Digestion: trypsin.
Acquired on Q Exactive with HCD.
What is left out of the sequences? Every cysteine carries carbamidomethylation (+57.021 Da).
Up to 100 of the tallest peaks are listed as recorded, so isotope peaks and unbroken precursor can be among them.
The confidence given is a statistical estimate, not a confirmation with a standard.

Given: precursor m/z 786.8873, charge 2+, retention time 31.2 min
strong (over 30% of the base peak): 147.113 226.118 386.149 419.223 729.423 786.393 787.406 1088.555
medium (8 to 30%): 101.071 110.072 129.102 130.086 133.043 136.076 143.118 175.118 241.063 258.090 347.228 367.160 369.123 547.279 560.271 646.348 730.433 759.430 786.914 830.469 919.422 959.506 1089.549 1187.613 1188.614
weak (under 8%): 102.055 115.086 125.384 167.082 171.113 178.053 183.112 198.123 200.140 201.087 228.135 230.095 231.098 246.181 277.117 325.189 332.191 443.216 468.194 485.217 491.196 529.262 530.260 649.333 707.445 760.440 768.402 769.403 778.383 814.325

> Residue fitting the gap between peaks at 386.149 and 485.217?
The residue matching the gap of 99.068 is valine (V), residue mass 99.068.

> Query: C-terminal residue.
Lysine (K).

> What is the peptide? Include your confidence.
CPQVEEAIVQSGQK, 99%

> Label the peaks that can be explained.
101.071 → Q immonium
102.055 → E immonium
129.102 → y1-H2O
130.086 → y1-NH3
133.043 → a1
147.113 → y1
198.123 → internal PQ-CO
200.140 → internal QV-CO
201.087 → internal EA
226.118 → internal PQ
228.135 → internal QV
230.095 → a2
258.090 → b2
332.191 → y3
369.123 → b3-NH3
386.149 → b3
419.223 → y4
468.194 → b4-NH3
485.217 → b4
529.262 → y5-H2O
530.260 → y5-NH3
547.279 → y5
646.348 → y6
649.333 → y12-H2O^2+
759.430 → y7
778.383 → parent-NH3^2+
814.325 → b7
830.469 → y8
959.506 → y9
1088.555 → y10
1089.549 → y10 M+1
1187.613 → y11
1188.614 → y11 M+1

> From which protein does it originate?
Guanine nucleotide-binding protein-like 3 (GNL3, Q9BVP2), residues 158 to 171.

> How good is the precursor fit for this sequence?
From the calculated m/z, 786.8880, an error of -0.8 ppm follows.